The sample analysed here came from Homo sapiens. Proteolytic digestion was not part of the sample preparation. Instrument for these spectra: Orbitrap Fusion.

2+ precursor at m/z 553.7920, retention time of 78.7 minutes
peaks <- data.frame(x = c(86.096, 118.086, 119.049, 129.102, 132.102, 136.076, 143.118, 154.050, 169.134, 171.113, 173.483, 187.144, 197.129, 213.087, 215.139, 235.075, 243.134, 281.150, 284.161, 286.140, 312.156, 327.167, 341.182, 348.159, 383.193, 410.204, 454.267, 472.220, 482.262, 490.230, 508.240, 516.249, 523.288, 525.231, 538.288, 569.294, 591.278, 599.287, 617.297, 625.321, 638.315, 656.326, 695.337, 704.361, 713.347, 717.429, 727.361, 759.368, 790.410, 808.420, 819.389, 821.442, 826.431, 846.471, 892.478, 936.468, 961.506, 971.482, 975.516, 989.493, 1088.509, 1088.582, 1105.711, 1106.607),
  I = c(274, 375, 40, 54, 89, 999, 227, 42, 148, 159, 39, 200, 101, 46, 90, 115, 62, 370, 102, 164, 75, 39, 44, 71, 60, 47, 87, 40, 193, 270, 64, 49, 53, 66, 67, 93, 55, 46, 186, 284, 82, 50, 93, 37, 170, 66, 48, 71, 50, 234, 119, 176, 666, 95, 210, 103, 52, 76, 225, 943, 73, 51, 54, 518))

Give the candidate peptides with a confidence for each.
AVDPVSGSLYV
Match probability: 98%

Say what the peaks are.
86.096 is imm(L/I), 118.086 is y1, 136.076 is imm(Y), 143.118 is a2, 169.134 is internal PV-28, 171.113 is b2, 197.129 is internal PV, 213.087 is internal DP, 281.150 is y2, 284.161 is internal PVS, 286.140 is b3, 312.156 is internal VDP, 341.182 is internal PVSG, 383.193 is b4, 454.267 is a5, 482.262 is b5, 538.288 is y5, 569.294 is b6, 625.321 is y6, 695.337 is b8-18, 713.347 is b8, 808.420 is b9-18, 821.442 is y8, 826.431 is b9, 936.468 is y9, 961.506 is a10, 971.482 is b10-18, 989.493 is b10
Likely also present: TLNKFIEEL (2+), giving 132.102 is y1, 215.139 is b2, 717.429 is b6, 846.471 is b7, 892.478 is y7, 975.516 is b8